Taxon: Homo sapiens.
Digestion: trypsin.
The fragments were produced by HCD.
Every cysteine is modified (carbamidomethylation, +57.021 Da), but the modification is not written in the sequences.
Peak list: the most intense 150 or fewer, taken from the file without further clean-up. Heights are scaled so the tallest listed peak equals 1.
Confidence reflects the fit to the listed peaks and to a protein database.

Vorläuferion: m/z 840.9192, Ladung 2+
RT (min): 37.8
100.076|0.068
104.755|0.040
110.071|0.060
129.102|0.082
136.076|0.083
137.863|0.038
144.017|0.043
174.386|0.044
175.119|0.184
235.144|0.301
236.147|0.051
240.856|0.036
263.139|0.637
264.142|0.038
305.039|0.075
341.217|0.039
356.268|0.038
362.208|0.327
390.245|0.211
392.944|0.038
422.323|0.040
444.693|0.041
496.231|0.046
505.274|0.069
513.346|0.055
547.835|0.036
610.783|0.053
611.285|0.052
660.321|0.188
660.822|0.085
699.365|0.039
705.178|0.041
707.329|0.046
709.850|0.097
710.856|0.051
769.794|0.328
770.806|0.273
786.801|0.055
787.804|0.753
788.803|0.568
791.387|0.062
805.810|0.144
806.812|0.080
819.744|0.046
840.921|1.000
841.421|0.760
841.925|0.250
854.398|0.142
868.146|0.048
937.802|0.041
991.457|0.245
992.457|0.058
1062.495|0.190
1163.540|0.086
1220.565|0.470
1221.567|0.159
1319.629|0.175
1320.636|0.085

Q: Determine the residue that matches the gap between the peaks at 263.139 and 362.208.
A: Observed difference: 99.069. Matching residue: valine (V). Residue mass: 99.068.

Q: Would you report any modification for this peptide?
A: No, none.

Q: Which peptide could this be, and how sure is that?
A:
  VYVVGTAHFSDDSKR 99%

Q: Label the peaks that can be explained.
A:
parent²⁺ 840.92
parent²⁺+i 841.42
b2 263.14
y11 1220.57
b3 362.21
a2 235.14
parent²⁺+2i 841.93
y8 991.46
y3 390.25
y9 1062.50
y12²⁺ 660.32
y1 175.12
y12 1319.63
y11+i 1221.57
y7 854.40
y13²⁺ 709.85
y10 1163.54
y12²⁺+i 660.82
y12+i 1320.64
immonium Y 136.08
y4 505.27
y14²⁺ 791.39
immonium H 110.07
y8+i 992.46
y11²⁺ 610.78
y11²⁺+i 611.29
a2+i 236.15
y8²⁺ 496.23
y6 707.33
b2+i 264.14

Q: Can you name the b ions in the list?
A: b2 and b3.